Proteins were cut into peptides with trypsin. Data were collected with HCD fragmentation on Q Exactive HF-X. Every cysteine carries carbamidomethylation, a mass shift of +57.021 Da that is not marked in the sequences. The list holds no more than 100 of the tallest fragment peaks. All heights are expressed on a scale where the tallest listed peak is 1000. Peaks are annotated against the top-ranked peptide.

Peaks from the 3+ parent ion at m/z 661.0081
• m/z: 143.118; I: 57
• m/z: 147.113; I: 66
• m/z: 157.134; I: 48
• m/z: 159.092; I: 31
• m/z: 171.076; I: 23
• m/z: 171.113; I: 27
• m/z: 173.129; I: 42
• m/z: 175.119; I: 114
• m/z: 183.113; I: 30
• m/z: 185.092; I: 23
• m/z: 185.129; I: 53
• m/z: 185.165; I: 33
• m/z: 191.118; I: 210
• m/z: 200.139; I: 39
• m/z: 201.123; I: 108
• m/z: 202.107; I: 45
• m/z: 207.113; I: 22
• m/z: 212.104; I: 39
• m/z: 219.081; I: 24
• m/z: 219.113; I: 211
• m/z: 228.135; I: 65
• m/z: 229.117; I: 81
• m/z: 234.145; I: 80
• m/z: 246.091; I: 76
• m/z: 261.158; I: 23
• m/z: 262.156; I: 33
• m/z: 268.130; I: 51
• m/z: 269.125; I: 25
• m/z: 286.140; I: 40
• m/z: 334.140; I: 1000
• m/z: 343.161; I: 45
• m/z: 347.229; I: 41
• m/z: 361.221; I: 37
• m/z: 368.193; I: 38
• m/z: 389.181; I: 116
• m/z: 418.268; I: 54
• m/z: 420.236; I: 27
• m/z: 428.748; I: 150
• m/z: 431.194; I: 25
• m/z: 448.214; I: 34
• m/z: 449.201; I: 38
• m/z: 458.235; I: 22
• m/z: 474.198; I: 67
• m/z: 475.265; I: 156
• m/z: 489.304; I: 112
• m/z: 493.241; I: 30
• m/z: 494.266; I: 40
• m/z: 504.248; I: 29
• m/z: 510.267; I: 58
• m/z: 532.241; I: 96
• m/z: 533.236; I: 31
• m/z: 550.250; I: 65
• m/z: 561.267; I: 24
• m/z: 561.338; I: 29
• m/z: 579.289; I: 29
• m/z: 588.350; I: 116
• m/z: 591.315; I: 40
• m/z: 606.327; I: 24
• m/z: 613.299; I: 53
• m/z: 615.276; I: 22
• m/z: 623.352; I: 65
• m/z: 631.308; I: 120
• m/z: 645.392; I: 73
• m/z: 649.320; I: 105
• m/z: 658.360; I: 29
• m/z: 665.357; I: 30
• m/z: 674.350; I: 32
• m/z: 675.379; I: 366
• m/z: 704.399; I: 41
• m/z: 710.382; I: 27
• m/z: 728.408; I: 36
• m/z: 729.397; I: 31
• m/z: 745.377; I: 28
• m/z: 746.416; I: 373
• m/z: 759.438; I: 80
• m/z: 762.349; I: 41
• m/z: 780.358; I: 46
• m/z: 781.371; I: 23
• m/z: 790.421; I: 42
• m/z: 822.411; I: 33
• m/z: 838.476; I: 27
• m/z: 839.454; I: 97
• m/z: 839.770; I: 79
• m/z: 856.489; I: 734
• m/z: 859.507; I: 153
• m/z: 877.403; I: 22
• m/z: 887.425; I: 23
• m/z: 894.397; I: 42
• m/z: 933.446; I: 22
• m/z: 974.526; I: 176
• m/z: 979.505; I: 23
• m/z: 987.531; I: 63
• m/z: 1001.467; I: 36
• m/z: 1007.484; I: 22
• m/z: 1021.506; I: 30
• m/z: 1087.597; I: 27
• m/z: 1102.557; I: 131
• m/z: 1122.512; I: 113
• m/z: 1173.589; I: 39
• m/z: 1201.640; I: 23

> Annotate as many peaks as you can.
  175.119 y1 +R
  361.221 y3 +SV
  475.265 y4 +N
  588.350 y5 +L
  675.379 y6 +S
  746.416 y7 +A
  859.507 y8 +L
  974.526 y9 +D
  1201.640 y11 +NL
  185.092 b2 +PS
  286.140 b3 +T
  449.201 b4 +Y
  550.250 b5 +T
  649.320 b6 +V
  780.358 b7 +M
  894.397 b8 +N
  1007.484 b9 +L
  1122.512 b10 +D
  458.235 y4-NH3
  728.408 y7-H2O
  729.397 y7-NH3
  268.130 b3-H2O
  431.194 b4-H2O
  532.241 b5-H2O
  631.308 b6-H2O
  762.349 b7-H2O
  343.161 int NLD
  474.198 int MNLD

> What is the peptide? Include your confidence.
1. PSTYTVMNLDLASLNSVR (confidence 0.99)

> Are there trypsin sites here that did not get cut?
None were missed.

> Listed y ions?
y1, y3, y4, y5, y6, y7, y8, y9 and y11.